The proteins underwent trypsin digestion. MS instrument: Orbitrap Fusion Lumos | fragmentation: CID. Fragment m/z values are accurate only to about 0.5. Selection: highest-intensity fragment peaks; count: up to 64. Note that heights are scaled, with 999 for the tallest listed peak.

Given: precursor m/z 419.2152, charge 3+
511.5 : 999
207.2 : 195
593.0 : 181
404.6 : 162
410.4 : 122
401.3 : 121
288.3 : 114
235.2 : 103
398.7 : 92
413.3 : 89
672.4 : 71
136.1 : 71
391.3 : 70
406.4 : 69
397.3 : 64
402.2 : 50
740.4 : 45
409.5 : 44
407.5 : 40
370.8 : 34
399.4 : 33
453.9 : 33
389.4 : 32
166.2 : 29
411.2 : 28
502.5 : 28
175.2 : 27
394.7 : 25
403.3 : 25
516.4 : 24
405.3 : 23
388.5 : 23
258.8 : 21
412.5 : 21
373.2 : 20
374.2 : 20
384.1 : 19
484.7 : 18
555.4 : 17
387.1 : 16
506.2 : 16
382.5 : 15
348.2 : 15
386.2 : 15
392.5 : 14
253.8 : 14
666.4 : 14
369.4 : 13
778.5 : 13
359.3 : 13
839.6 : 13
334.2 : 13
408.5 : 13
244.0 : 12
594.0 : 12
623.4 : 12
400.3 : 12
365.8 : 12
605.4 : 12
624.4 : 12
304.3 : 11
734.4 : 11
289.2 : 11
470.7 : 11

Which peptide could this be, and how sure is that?
AYDKFDVEIR (very high, 99%)

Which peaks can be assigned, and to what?
- imm Y, 136.1
- y(1), 175.2
- a(2), 207.2
- b(2), 235.2
- y(4)^2, 258.8
- y(2), 288.3
- b(6)^2, 370.8
- y(3)-18, 399.4
- y(3)-18 isotope, 400.3
- precursor-18^3, 413.3
- y(7)^2, 453.9
- y(8)^2, 511.5
- y(4), 516.4
- y(9)^2, 593.0
- b(6), 740.4

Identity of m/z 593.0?
The peak at m/z 593.0 is y(9)^2: the last 9 residues (YDKFDVEIR), charge 2+.

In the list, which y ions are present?
y1, y2, y4, y7, y8 and y9.

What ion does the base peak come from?
The ion y(8)^2 accounts for m/z 511.5: the last 8 residues (DKFDVEIR), charge 2+.

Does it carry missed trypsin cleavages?
After K4; 1 in total.